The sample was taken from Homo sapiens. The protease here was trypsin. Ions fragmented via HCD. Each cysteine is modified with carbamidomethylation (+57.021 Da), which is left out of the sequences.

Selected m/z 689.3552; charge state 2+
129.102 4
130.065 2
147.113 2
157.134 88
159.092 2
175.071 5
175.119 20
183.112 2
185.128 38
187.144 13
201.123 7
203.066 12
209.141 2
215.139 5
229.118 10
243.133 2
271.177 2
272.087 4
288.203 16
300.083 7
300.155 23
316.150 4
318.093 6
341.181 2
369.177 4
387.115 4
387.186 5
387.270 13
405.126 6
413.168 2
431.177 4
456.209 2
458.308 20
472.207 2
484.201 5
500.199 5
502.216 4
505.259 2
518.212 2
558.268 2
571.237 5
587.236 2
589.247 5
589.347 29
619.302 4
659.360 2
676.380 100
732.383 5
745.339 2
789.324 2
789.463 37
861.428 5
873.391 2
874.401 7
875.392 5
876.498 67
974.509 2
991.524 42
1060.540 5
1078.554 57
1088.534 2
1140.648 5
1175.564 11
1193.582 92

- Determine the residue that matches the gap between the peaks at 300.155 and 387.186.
  gap=87.031; residue=serine (S); residue mass=87.032

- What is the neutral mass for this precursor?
  By the relation M = (m/z − 1.00728) × 2, M is 1376.696 Da.

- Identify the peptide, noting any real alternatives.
  ALDSDSLSMAVLR - 99%

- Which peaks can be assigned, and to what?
  - 676.380: y6
- 1193.582: y11
- 157.134: a2
- 876.498: y8
- 1078.554: y10
- 991.524: y9
- 185.128: b2
- 789.463: y7
- 589.347: y5
- 300.155: b3
- 458.308: y4
- 175.119: y1
- 288.203: y2
- 387.270: y3
- 203.066: internal DS
- 1175.564: y11-H2O
- 229.118: internal LD
- 201.123: internal SL
- 300.083: internal DSD-H2O
- 405.126: internal DSDS
- 318.093: internal DSD
- 571.237: b6-H2O
- 1060.540: y10-H2O
- 387.186: b4
- 484.201: b5-H2O
- 175.071: internal DS-CO
- 589.247: b6
- 316.150: internal LDS
- 431.177: internal LDSD
- 502.216: b5
- 369.177: b4-H2O
- 271.177: y2-NH3
- 183.112: internal SL-H2O
- 659.360: y6-NH3